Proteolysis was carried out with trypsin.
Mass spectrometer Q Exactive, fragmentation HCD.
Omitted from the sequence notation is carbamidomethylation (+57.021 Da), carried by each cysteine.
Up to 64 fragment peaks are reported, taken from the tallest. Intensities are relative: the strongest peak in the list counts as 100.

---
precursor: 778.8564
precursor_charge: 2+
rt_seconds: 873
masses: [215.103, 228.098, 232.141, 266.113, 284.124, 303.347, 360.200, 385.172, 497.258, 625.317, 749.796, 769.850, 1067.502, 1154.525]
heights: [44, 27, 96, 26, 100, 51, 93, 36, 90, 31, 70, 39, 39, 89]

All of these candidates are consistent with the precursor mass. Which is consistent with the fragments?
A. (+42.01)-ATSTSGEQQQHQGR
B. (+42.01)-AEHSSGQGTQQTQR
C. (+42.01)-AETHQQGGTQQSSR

The answer is A, (+42.01)-ATSTSGEQQQHQGR.

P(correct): 0.99
Identified fragments: 215.103 [b2], 232.141 [y2], 284.124 [b3-H2O], 360.200 [y3], 385.172 [b4-H2O], 497.258 [y4], 625.317 [y5], 769.850 [parent-H2O 2+], 1067.502 [y9], 1154.525 [y10]